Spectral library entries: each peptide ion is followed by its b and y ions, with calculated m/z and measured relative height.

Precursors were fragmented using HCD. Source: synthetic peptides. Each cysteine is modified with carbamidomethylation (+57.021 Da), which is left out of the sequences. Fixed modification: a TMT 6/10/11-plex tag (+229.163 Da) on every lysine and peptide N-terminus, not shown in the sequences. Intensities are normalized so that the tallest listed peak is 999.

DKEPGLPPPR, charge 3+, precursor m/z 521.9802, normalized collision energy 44
175.119|370 "y1" / 233.642|40 "y4++" / 272.172|140 "y2" / 345.197|270 "b1" / 351.731|80 "b2++" / 369.224|230 "y3" / 416.252|390 "b3++" / 464.779|100 "b4++" /
466.277|569 "y4" / 493.290|999 "b5++" / 549.832|420 "b6++" / 579.361|40 "y5" / 598.358|20 "b7++" / 610.372|40 "y9++" / 636.383|50 "y6" / 702.455|20 "b2" /
733.436|290 "y7" / 831.498|50 "b3" / 862.478|20 "y8" / 985.572|20 "b5"

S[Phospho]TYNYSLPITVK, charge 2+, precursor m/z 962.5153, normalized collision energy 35
376.276|889 "y1" / 397.169|200 "b1" / 475.344|290 "y2" / 498.216|10 "b2" / 576.392|490 "y3" / 661.280|40 "b3" / 689.476|40 "y4" / 775.323|90 "b4" /
786.529|999 "y5" / 899.613|120 "y6" / 938.386|70 "b5" / 986.645|150 "y7" / 1025.418|20 "b6" / 1138.502|30 "b7" / 1149.708|70 "y8" / 1263.751|50 "y9" /
1426.814|30 "y10" / 1527.862|30 "y11"

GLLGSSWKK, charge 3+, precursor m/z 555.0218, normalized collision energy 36
287.192|430 "b1" / 367.270|140 "y2++" / 376.276|869 "y1" / 400.276|729 "b2" / 460.310|310 "y3++" / 503.826|290 "y4++" / 513.360|509 "b3" / 547.342|180 "y5++" /
570.381|220 "b4" / 575.853|999 "y6++" / 632.395|899 "y7++" / 644.395|629 "b8++" / 657.413|350 "b5" / 688.937|340 "y8++" / 733.534|210 "y2" / 744.445|709 "b6" /
919.613|70 "y3" / 930.525|130 "b7" / 1006.645|160 "y4" / 1093.677|70 "y5" / 1150.698|300 "y6"

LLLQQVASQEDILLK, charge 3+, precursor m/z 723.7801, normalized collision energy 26
376.276|999 "y1" / 456.338|37 "b2" / 489.360|999 "y2" / 569.422|130 "b3" / 602.444|870 "y3" / 697.481|222 "b4" / 715.528|148 "y4" / 825.540|351 "b5" /
830.555|259 "y5" / 924.608|518 "b6" / 959.597|259 "y6" / 995.645|537 "b7" / 1082.677|166 "b8" / 1174.688|130 "y8" / 1210.736|74 "b9" / 1245.725|111 "y9" /
1454.805|92 "b11"

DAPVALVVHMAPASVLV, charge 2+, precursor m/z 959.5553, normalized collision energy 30
345.197|90 "b1" / 416.234|100 "b2" / 566.340|470 "b9++" / 585.361|310 "y6" / 612.355|40 "b4" / 631.860|420 "b10++" / 656.398|100 "y7" / 667.379|999 "b11++" /
683.393|70 "b5" / 715.905|80 "b12++" / 751.424|250 "b13++" / 794.940|230 "b14++" / 796.477|120 "b6" / 844.474|270 "b15++" / 895.545|230 "b7" / 901.016|549 "b16++" /
924.497|70 "y9" / 994.613|290 "b8" / 1131.672|170 "b9" / 1262.713|130 "b10" / 1333.750|240 "b11" / 1502.876|40 "y15"